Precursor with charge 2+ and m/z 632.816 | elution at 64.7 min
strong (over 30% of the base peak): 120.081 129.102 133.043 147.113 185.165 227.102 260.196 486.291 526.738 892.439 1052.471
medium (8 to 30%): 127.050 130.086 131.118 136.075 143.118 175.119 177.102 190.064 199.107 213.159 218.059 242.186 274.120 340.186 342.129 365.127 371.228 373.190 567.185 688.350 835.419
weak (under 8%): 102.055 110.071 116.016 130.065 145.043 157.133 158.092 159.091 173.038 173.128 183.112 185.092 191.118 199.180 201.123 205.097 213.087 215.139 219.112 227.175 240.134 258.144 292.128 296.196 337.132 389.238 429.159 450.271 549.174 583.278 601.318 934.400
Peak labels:
- 486.291: y_4
- 185.165: a_2
- 120.081: imm F
- 227.102: int. PE
- 133.043: imm C(cam)
- 260.196: y_2
- 892.439: y_8
- 1052.471: y_9
- 526.738: y_9(2+)
- 147.113: y_1
- 129.102: y_1-H2O
- 199.107: int. PE-CO
- 218.059: int. C(+57.02)G
- 213.159: b_2
- 688.350: y_6
- 365.127: int. C(+57.02)GF
- 340.186: int. PEL
- 130.086: y_1-NH3
- 373.190: b_3
- 177.102: int. GF-CO
- 835.419: y_7
- 371.228: y_3-H2O
- 190.064: int. C(+57.02)G-CO
- 274.120: int. LC(+57.02)
- 342.129: int. DPE
- 242.186: y_2-H2O
- 102.055: imm E
- 205.097: int. GF
- 213.087: int. DP
- 601.318: y_5
- 583.278: y_10(2+)
- 389.238: y_3
- 185.092: int. DP-CO
- 292.128: int. GFS
- 429.159: int. SDPE
ID: VLC(+57.02)GFSDPELK [0.99]
Mods: carbamidomethylation on C3
Formula: C56H89N13O18S
Monoisotopic mass: 1263.6169 Da
Intensity explained: 83%
Backbone bonds with an ion: 10 of 10
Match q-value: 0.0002
Neutral mass: 1263.617 Da
Stretches of unproven order: none

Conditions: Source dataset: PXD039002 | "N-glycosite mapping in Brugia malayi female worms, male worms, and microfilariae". The sample under study is from Brugia malayi. Experimental condition: material: microfilariae; time: microfilariae; treatment: PNGase F deglycosylation in 18O water; extract: total tryptic peptides (no enrichment). For digestion, trypsin was used. Mass spectrometer Q Exactive, fragmentation HCD.